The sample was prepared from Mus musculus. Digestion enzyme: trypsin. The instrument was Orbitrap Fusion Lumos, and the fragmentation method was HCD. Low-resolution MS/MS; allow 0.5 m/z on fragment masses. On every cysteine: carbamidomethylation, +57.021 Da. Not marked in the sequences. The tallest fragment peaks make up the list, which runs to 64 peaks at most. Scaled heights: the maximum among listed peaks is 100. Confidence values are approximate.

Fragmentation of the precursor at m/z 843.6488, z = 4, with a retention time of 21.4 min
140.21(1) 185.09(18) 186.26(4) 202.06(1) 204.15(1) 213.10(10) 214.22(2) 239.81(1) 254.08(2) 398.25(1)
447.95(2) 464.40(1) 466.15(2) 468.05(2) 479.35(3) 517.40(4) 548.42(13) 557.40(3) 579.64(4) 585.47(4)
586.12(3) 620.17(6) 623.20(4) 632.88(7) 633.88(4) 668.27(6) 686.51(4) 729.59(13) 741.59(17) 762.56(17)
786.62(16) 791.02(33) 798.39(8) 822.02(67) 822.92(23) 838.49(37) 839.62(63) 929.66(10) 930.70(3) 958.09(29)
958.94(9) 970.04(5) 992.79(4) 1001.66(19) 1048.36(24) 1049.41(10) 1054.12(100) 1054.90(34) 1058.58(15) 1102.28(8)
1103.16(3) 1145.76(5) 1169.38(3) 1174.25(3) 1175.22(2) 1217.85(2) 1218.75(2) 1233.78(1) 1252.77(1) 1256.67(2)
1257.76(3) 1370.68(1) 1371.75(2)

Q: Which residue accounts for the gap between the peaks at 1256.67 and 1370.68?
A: The separation is 114.01, consistent with asparagine (N) at residue mass 114.04.

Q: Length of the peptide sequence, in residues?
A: A total of 35 residues.

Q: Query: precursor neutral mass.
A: Applying (m/z − 1.00728) × 4 yields 3370.566 Da.

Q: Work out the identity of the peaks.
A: y12²⁺ 632.88, y16²⁺ 822.02, y18²⁺ 929.66, y19²⁺ 958.09, y20²⁺ 1001.66, y20³⁺ 668.27, y21²⁺ 1058.58, y22²⁺ 1102.28, y23²⁺ 1145.76, y24²⁺ 1174.25, y25²⁺ 1217.85, y33³⁺ 1054.12, b2 213.10, b4 466.15, b14 1256.67, b15 1370.68, b16²⁺ 729.59, a2 185.09

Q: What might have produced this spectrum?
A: LVPRPGSGSSSGSSNSGSQPGSHPGSQSGSGERFR - high

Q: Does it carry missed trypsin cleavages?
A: 1, located after R33.